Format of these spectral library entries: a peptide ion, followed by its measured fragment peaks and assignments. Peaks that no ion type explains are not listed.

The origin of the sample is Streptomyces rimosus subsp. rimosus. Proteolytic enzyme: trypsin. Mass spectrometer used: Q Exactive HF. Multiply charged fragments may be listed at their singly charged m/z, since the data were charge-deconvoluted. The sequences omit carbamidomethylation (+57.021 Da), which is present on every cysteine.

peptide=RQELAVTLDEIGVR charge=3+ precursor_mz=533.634
[158.0918,112] <y1-NH3>
[175.1196,527] <y1>
[331.2095,318] <y3>
[414.2109,167] <b3>
[444.2937,302] <y4>
[527.2954,216] <b4>
[570.3385,187] <a5>
[573.3389,407] <y5>
[598.3328,999] <b5>
[669.4050,259] <a6>
[688.3636,982] <y6>
[697.4024,670] <b6>
[780.4363,263] <b7-H2O>
[798.4489,322] <b7>
[801.4487,359] <y7>
[902.4983,394] <y8>
Match confidence: 99%

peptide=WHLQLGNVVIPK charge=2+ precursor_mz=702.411
[101.0717,116] <imm. Q>
[110.0720,374] <imm. H>
[129.1028,286] <y1-H2O>
[147.1131,216] <y1>
[159.0921,339] <imm. W>
[226.1551,142] <y2-H2O>
[244.1662,999] <y2>
[324.1463,579] <b2>
[357.2505,105] <y3>
[437.2303,187] <b3>
[565.2877,99] <b4>
[849.4377,117] <b7>
[948.5080,270] <b8>
[1047.5720,268] <b9>
[1080.6815,117] <y10>
Match confidence: 99%

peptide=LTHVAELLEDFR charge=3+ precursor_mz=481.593
[102.0555,103] <imm. E>
[110.0720,999] <imm. H>
[120.0814,591] <imm. F>
[158.0936,66] <y1-NH3>
[175.1195,442] <y1>
[197.1287,164] <b2-H2O>
[322.1896,285] <y2>
[352.1980,101] <b3>
[437.2163,83] <y3>
[566.2580,228] <y4>
[651.3411,114] <b6>
Match confidence: 99%

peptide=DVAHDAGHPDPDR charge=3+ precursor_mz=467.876
[110.0719,999] <imm. H>
[175.1193,558] <y1>
[187.1082,523] <a2>
[215.1029,145] <b2>
[324.1305,72] <internal AHD>
[381.1512,87] <internal HDAG>
[387.1988,925] <y3>
[423.1991,55] <b4>
[502.2264,75] <y4>
[599.2790,518] <y5>
[666.2842,111] <b7>
[864.4003,55] <y8>
[979.4221,187] <y9>
[1116.4866,209] <y10>
[1187.5188,75] <y11>
Match confidence: 99%